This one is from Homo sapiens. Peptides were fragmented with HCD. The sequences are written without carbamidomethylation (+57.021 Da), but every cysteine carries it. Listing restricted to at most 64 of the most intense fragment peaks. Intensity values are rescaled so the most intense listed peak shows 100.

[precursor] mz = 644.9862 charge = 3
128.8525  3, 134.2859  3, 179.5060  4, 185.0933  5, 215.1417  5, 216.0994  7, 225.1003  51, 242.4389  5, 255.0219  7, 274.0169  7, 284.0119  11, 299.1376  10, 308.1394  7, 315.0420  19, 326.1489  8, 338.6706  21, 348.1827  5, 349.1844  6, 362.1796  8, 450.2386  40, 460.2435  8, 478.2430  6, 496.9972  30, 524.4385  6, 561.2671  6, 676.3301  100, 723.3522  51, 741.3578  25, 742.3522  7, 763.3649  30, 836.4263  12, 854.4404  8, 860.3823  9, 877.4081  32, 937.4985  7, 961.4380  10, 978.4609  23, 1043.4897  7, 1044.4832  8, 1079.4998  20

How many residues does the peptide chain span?
It contains 19 residues.

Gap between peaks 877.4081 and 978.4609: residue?
The two peaks differ by 101.0528; this matches threonine (T), residue mass 101.0477.

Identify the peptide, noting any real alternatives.
SHTVTGGTITTNSPETSSR (0.99)

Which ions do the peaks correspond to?
676.3301 = y6+; 225.1003 = b2+; 723.3522 = b8-H2O+; 450.2386 = y4+; 877.4081 = y8+; 763.3649 = y7+; 741.3578 = b8+; 978.4609 = y9+; 338.6706 = y6++; 1079.4998 = y10+; 836.4263 = b9-H2O+; 299.1376 = internal NSP; 961.4380 = y9-NH3+; 860.3823 = y8-NH3+; 326.1489 = b3+; 854.4404 = b9+; 362.1796 = b8-H2O++; 937.4985 = b10-H2O+; 308.1394 = b3-H2O+; 742.3522 = b15++; 216.0994 = internal TN; 561.2671 = y5-H2O+; 478.2430 = b10++; 349.1844 = y3+; 185.0933 = internal SP; 215.1417 = internal TI